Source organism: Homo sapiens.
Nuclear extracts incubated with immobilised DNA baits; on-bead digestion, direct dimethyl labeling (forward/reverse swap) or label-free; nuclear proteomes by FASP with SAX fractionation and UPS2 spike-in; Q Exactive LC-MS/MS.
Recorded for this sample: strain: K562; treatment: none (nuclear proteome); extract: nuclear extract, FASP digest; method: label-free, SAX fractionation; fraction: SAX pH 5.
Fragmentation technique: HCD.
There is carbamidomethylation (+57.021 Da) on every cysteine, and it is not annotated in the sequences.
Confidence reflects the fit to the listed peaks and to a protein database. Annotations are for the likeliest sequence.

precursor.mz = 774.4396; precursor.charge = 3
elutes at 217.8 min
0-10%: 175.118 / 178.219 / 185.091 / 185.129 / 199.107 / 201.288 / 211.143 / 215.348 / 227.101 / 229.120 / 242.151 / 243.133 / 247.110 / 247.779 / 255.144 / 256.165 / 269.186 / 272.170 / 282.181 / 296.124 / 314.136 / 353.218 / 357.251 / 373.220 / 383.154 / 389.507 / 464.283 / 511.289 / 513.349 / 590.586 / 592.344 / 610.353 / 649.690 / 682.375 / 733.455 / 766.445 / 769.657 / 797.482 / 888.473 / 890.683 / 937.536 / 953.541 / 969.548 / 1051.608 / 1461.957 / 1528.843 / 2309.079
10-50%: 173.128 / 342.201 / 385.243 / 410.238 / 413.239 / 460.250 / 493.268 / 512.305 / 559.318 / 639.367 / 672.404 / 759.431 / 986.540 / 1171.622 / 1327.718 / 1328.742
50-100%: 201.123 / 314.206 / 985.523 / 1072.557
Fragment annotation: y_1 +R = 175.118; y_2 +P = 272.170; y_3 +T = 373.220; y_4 +S = 460.250; y_5 +V = 559.318; y_6 +L = 672.404; y_7 +S = 759.431; y_8 +E = 888.473; y_9 +P = 985.523; y_9²⁺ = 493.268; y_10 +S = 1072.557; y_11 +V = 1171.622; y_13 +GV = 1327.718; b_2 +SL = 201.123; b_3 +L = 314.206; b_4 +A = 385.243; b_11 = 1051.608; y_2-NH3 = 255.144; b_5-H2O = 464.283; a_2 = 173.128; a_4 = 357.251; internal SP = 185.091; internal LA = 185.129; internal TP = 199.107; internal PL = 211.143; internal PE = 227.101; internal VGV = 256.165; internal LAP = 282.181; internal SPE-H2O = 296.124; internal SPE = 314.136; internal APLA = 353.218; internal PLAQ = 410.238; internal PLAQT = 511.289; internal PLAQTV = 610.353
Best hit: SLLAPLAQTVGVVSPESLVSTPR, probability 99%
Mods: none
Molecular formula: C103H177N27O33
Monoisotopic mass: 2320.3002 Da
Error: -1.4 ppm
Share of listed intensity explained: 67%
Taxon: Homo sapiens
Neutral mass: 2320.297 Da